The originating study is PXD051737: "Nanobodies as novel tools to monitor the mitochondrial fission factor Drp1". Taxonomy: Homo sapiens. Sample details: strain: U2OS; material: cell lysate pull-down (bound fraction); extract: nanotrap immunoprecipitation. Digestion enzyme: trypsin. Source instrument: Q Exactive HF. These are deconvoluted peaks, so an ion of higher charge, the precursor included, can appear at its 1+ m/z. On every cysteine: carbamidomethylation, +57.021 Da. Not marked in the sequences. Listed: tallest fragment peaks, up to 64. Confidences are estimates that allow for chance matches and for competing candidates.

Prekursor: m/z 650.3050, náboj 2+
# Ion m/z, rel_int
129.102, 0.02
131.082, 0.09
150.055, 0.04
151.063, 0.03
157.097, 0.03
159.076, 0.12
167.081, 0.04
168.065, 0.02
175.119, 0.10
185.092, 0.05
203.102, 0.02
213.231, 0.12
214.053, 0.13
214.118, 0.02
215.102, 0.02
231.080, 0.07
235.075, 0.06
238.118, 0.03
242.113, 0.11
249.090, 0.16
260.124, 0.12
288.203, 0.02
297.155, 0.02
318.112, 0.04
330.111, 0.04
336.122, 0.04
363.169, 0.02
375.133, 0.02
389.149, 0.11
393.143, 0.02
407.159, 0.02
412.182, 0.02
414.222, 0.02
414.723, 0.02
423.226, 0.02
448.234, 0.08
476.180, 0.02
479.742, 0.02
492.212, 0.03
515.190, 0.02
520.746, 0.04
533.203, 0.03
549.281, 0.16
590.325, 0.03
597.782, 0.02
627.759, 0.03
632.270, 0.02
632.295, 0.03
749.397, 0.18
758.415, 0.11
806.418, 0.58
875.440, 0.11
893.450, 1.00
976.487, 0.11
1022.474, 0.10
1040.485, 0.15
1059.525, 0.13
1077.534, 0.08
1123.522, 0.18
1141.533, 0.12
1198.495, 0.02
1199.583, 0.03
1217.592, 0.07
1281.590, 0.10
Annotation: 175.119 (y1 +R), 288.203 (y2 +L), 448.234 (y3 +C), 549.281 (y4 +T), 749.397 (y6 +VT), 806.418 (y7 +G), 893.450 (y8 +S), 1040.485 (y9 +M[Oxidation]), 520.746 (y9(2+)), 1141.533 (y10 +T), 159.076 (b2 +SA), 260.124 (b3 +T), 407.159 (b4 +M[Oxidation]), 875.440 (y8-H2O), 976.487 (y9-CH4SO), 1022.474 (y9-H2O), 1077.534 (y10-CH4SO), 1123.522 (y10-H2O), 597.782 (y11-H2O(2+)), 242.113 (b3-H2O), 389.149 (b4-H2O), 476.180 (b5-H2O), 533.203 (b6-H2O), 632.270 (b7-H2O), 131.082 (a2), 129.102 (GV-CO internal), 157.097 (GV internal), 185.092 (TT-H2O internal), 203.102 (TT internal), 231.080 (TM[Oxidation]-H2O internal), 235.075 (M[Oxidation]S internal), 249.090 (TM[Oxidation] internal), 318.112 (TM[Oxidation]S-H2O internal), 336.122 (TM[Oxidation]S internal), 393.143 (TM[Oxidation]SG internal)
Plausible peptides:
1. SATM[Oxidation]SGVTTCLR	99%
Molecular formula: C50H90N16O20S2
Calculated mass: 1298.5959 Da
Mass error: -0.3 ppm
Matched intensity: 77%
Measured neutral mass: 1298.595 Da